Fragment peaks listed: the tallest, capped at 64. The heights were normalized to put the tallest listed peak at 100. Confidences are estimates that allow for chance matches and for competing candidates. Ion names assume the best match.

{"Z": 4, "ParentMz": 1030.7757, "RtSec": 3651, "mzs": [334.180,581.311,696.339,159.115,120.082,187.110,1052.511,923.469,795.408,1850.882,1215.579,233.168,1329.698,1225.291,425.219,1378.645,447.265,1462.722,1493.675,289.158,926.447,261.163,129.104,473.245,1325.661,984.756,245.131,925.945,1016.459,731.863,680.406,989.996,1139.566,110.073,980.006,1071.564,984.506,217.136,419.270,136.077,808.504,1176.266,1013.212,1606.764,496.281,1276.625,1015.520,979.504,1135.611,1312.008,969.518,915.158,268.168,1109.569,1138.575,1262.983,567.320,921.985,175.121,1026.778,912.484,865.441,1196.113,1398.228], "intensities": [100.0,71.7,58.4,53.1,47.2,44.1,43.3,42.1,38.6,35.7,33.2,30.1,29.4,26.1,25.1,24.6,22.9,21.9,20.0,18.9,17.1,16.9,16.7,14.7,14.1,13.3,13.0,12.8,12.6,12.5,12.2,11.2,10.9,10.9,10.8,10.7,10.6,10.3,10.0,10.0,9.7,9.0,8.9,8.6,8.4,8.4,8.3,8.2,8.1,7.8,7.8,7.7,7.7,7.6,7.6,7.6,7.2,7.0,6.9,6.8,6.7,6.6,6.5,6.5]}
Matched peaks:
mz,ion
110.073,imm. H
120.082,imm. F
136.077,imm. Y
159.115,a2
175.121,y1
187.110,b2
217.136,int PF-CO
233.168,int FI-CO
245.131,int PF
261.163,int FI
268.168,int PGI
334.180,b3
419.270,a4
425.219,y3
447.265,b4
473.245,int PFLD
496.281,int PGIID
567.320,int PGIIDA
581.311,y5
696.339,y6
731.863,b12²⁺
795.408,y7
865.441,b15²⁺
921.985,b16²⁺
923.469,y8
925.945,y15²⁺
926.447,y15²⁺ iso1
979.504,b17²⁺
980.006,b17²⁺ iso1
989.996,y16²⁺
1052.511,y9
1071.564,b19²⁺
1135.611,b20²⁺
1139.566,y19²⁺
1176.266,y30³⁺
1196.113,y20²⁺
1215.579,y10
1225.291,y31³⁺
1262.983,y32³⁺
1312.008,y33³⁺
1325.661,b11
1329.698,y23²⁺
1378.645,y11
1398.228,y24²⁺
1462.722,b12
1493.675,y12
1606.764,y13
1850.882,y15
Candidate peptides:
  SVFIFDEMDKLHPGIIDAIKPFLDYYEQVDGVSYR (prob. 0.99)
Formula: C192H283N43O56S
Precursor error: +9.6 ppm
Precursor neutral mass: 4119.074 Da
Stretches of unproven order: S1-V2, D6-L11, P13-I15, A18-I19, P21-F22, G31-V32, S33-Y34

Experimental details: Organism(s): Homo sapiens. The fragments were produced by HCD.